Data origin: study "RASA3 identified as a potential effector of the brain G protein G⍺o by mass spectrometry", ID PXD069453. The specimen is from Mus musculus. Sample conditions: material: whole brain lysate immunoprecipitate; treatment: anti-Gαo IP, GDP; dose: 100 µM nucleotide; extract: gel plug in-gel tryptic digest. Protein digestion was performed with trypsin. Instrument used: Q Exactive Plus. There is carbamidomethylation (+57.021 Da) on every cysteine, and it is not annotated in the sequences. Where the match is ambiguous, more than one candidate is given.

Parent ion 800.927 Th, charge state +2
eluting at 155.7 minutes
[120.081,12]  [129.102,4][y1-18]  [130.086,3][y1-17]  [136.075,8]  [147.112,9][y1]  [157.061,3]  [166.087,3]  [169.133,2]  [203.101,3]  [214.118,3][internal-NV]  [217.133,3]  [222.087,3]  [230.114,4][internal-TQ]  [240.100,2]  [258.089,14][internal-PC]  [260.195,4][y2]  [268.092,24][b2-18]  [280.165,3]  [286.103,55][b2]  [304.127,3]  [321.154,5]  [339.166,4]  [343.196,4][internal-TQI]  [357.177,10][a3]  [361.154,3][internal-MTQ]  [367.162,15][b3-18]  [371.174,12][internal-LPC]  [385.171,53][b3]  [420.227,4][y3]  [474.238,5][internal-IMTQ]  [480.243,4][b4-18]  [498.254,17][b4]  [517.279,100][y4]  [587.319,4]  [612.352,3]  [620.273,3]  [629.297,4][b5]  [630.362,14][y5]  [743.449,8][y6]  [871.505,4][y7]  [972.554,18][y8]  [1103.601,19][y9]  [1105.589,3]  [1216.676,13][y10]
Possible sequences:
1) [+42.0106]-ENVIMTQILPCIK	85%
2) other	15%
PTMs: acetylation on the N-terminus | Molecular formula: C70H121N17O21S2 | Monoisotopic mass: 1599.8364 Da | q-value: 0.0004 | Organism: Mus musculus | Neutral mass: 1599.839 Da